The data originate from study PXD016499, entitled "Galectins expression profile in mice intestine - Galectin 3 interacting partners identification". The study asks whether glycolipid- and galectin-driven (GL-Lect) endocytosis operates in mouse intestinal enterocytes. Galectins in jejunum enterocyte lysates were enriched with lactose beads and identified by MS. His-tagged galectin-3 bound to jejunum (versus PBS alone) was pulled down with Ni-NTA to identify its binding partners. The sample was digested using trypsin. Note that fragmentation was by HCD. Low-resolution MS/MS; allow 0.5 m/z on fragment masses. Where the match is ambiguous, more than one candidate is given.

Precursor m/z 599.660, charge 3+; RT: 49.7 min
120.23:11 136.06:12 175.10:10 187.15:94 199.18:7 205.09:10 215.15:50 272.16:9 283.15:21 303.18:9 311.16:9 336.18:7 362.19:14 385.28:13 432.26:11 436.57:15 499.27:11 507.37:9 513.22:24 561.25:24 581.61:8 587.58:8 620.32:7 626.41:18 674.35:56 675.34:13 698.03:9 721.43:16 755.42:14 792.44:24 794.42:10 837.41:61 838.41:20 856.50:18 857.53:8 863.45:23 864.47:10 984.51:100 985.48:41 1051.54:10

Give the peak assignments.
F immonium = 120.23, y1 = 175.10, y2 = 272.16, y3 = 385.28, b4 = 499.27, y4 = 513.22, y5 = 626.41, b12-H2O++ or y12-H2O++ = 698.03, y6 = 755.42, b7 = 794.42, y7 = 856.50, y7 isotope = 857.53

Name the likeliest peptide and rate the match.
VERNPPTFTELQLPR
How sure: 0.99
Alternative assignments: nothing close

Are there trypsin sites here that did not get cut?
missed=1; after R3.